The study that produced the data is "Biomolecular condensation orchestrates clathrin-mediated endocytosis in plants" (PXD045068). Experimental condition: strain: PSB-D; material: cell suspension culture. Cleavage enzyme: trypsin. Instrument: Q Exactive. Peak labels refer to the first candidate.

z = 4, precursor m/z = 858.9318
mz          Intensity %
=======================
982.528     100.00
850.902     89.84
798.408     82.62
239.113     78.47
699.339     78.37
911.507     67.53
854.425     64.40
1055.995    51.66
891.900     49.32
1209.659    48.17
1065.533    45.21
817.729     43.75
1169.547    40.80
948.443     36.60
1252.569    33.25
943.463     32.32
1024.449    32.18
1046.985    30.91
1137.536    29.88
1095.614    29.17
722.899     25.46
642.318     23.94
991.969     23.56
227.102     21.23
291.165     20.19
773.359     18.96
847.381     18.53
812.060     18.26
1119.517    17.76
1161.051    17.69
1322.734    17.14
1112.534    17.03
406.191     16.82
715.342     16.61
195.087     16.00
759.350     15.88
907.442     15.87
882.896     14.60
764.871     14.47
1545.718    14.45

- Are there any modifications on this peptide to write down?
  No modification to report.

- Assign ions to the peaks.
  291.165 [y3 +SGK], 406.191 [y4 +D], 642.318 [y6 +HV], 699.339 [y7 +G], 798.408 [y8 +V], 982.528 [y10 +AI], 1095.614 [y11 +L], 1209.659 [y12 +N], 1322.734 [y13 +L], 1065.533 [y29^3], 239.113 [b2 +HT], 1024.449 [b8], 1137.536 [b9 +L], 1252.569 [b10 +D], 891.900 [b15^2], 948.443 [b16^2 +L], 991.969 [b17^2 +S], 1055.995 [b18^2 +Q], 1112.534 [b19^2 +L], 1169.547 [b20^2 +N], 817.729 [b21^3 +L], 195.087 [y4-NH3^2], 1119.517 [b9-H2O], 847.381 [b14-H2O^2], 882.896 [b15-H2O^2], 1046.985 [b18-H2O^2], 1161.051 [b20-NH3^2], 854.425 [p-H2O^4], 227.102 [internal PE]

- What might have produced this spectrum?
  HTPEEWMLLDKESDALSQLNLAIVGHVDSGK (99%)

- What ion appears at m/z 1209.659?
  Assignment for m/z 1209.659: y12, i.e. the last 12 residues (NLAIVGHVDSGK), charge 1+.

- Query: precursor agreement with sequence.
  Expected m/z 858.9331; deviation -1.5 ppm.

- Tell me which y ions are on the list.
  y3, y4, y6, y7, y8, y10, y11, y12, y13 and y29.